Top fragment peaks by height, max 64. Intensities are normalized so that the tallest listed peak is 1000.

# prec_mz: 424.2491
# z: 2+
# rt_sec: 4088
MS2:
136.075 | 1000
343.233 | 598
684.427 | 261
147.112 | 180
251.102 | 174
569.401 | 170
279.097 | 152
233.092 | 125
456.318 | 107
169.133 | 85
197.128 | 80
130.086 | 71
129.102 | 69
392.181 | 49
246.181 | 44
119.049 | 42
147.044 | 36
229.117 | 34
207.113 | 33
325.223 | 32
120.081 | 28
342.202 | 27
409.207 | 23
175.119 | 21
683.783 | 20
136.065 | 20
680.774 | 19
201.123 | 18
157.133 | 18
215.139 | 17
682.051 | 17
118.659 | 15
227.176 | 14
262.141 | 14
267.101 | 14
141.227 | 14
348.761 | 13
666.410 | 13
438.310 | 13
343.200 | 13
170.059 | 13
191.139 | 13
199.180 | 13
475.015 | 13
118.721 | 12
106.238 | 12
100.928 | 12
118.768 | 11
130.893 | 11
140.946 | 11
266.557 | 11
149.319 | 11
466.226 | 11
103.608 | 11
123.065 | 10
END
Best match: YDLLPVK
Confidence in the match: 99%
PTMs: none
Elemental formula: C41H66N8O11
Matched intensity: 82%
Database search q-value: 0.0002
Source protein: Alpha-mannosidase (AXG93_669s1110, A0A176WC57)
Residues: 629-635
Organism: Marchantia polymorpha
Order taken from the database: none
Fragment ions:
y1: 147.112
y2: 246.181
y3: 343.233
y4: 456.318
y5: 569.401
y6: 684.427
b2: 279.097
b3: 392.181
y1-H2O: 129.102
y1-NH3: 130.086
y3-H2O: 325.223
a2: 251.102
int PV-CO: 169.133
int PV: 197.128
int LL-CO: 199.180
int DL-CO: 201.123
int LL: 227.176
int DL: 229.117
int DLL: 342.202
Imm-Y: 136.075

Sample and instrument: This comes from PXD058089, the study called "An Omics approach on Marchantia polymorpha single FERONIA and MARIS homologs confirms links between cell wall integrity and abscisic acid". Sampled organism(s): Marchantia polymorpha. Sample conditions: run type: fraction series; material: thallus with rhizoids; pooled conditions: Tak-1, Tak-2, Mpfer-1, Mpmri-1; extract: strong cation exchange fractionation; fraction: SCX fraction 6. The protein sample was treated with trypsin for digestion. Precursors were fragmented using HCD; instrument: Q Exactive Plus.